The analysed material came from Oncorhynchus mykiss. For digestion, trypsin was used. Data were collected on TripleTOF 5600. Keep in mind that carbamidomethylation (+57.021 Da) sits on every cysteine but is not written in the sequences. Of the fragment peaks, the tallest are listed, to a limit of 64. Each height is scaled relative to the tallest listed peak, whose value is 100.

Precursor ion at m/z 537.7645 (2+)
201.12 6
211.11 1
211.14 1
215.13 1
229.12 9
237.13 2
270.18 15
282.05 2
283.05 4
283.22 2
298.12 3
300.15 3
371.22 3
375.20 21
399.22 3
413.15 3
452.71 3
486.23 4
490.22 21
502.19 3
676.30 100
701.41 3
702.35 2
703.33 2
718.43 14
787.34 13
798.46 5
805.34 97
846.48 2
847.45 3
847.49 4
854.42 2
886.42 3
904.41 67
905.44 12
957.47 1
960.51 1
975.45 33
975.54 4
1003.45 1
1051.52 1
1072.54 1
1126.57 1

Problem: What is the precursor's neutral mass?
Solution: It is 1073.514 Da, since (m/z − 1.00728) × 2 gives that value.

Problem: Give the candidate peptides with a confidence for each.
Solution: VAVEWDAER - secure, 99%

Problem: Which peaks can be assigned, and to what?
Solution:
375.20	y3
490.22	y4
676.30	y5
805.34	y6
904.41	y7
452.71	y7++
975.45	y8
270.18	b3
399.22	b4
787.34	y6-H2O
201.12	int VE-CO
211.11	int VE-H2O
229.12	int VE
300.15	int AVE
502.19	int EWDA

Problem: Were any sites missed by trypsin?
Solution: It has none.